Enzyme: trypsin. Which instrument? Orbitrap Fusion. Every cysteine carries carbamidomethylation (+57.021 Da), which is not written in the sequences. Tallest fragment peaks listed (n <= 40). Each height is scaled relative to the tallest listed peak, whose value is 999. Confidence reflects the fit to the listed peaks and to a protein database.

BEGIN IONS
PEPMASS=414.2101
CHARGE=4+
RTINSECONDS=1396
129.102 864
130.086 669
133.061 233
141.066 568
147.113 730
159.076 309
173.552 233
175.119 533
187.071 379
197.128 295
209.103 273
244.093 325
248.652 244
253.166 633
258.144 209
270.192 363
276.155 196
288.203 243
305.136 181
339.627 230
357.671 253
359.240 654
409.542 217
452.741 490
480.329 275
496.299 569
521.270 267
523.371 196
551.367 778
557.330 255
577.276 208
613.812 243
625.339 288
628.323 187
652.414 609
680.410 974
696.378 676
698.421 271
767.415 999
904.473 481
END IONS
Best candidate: ADQLGQHHAAEHALR (confidence 99%)
Elemental formula: C69H108N26O22 | Calculated monoisotopic mass: 1652.8131 Da | Precursor mass error: -1.1 ppm | Intensity explained: 42% | Backbone bonds with an ion: 11 of 14 | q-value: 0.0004 | Order taken from the database: A1-D2, Q3-L4, G5-Q6
Identified fragments: 175.119 = y1, 288.203 = y2, 359.240 = y3, 496.299 = y4, 248.652 = y4++, 625.339 = y5, 696.378 = y6, 767.415 = y7, 904.473 = y8, 452.741 = y8++, 521.270 = y9++, 613.812 = y11++, 409.542 = y11+++, 187.071 = b2, 270.192 = y2-H2O, 159.076 = a2